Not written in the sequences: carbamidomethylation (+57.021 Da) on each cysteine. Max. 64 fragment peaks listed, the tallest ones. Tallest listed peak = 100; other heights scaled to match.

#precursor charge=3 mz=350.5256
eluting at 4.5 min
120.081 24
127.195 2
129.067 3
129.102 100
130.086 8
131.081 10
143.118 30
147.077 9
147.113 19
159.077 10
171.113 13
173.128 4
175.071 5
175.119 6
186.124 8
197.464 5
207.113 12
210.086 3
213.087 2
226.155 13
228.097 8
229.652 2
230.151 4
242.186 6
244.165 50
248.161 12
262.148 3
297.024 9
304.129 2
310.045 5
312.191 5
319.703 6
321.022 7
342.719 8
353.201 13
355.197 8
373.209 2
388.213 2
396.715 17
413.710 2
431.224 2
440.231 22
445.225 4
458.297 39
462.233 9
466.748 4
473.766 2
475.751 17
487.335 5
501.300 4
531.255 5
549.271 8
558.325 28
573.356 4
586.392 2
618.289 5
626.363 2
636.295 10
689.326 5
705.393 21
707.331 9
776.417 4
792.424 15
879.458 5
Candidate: VASSFGKEPK
Confidence: 99%
Intensity explained: 70%
Cleavages seen: 9 of 9
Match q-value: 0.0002
Neutral mass: 1048.555 Da
Stretches of unproven order: none
Peak assignments: 129.10 -> y1-18 | 244.17 -> y2 | 143.12 -> a2 | 558.33 -> y5 | 120.08 -> imm. F | 440.23 -> y8^2 | 705.39 -> y6 | 147.11 -> y1 | 475.75 -> y9^2 | 396.72 -> y7^2 | 792.42 -> y7 | 226.16 -> y2-18 | 353.20 -> y6^2 | 171.11 -> b2 | 131.08 -> internal-AS-28 | 159.08 -> internal-AS | 462.23 -> internal-FGKE | 147.08 -> internal-SS-28 | 355.20 -> y3-18 | 186.12 -> internal-GK | 130.09 -> y1-17 | 549.27 -> b6 | 531.26 -> b6-18 | 175.07 -> internal-SS | 879.46 -> y8 | 466.75 -> y9-18^2 | 501.30 -> y4 | 230.15 -> a3 | 373.21 -> y3 | 431.22 -> y8-18^2

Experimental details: The protease used was trypsin. Ion dissociation was performed by HCD.